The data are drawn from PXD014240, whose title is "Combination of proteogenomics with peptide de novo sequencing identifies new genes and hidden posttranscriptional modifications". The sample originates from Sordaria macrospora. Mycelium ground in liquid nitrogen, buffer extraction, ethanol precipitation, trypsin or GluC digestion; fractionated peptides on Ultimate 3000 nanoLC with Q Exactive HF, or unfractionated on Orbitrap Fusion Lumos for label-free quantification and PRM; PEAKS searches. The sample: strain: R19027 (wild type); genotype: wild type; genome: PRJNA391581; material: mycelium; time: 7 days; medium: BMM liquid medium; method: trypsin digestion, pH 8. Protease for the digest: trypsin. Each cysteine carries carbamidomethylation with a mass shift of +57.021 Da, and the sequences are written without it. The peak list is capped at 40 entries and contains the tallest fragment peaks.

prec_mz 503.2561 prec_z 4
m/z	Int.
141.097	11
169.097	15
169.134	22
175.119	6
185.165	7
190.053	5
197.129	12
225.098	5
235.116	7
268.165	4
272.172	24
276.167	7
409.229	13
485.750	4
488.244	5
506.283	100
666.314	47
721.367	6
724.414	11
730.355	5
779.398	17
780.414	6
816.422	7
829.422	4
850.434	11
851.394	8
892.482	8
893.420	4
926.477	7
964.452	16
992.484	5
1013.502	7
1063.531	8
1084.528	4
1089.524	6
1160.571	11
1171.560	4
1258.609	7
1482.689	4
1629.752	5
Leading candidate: APVIFSHSSAYALCPHPR - 0.99
Modified residues: only the fixed ones; Formula: C91H136N26O24S; Error: +0.6 ppm; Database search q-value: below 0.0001; Protein: Dipeptidase (SMACR_06589, A0A8S8ZTT7); Protein positions: 336-353; Species: Sordaria macrospora; Order not shown by the fragments: A1-P2, S6-H7
Peaks accounted for: 169.097 is b2+ | 169.134 is int. PV-CO | 175.119 is y1+ | 197.129 is int. PV | 225.098 is int. SH | 268.165 is b3+ | 272.172 is y2+ | 409.229 is y3+ | 506.283 is y4+ | 666.314 is y5+ | 779.398 is y6+ | 850.434 is y7+ | 926.477 is b9+ | 1013.502 is y8+ | 1084.528 is y9+ | 1160.571 is b11+ | 1171.560 is y10+ | 1258.609 is y11+ | 1482.689 is y13+ | 1629.752 is y14+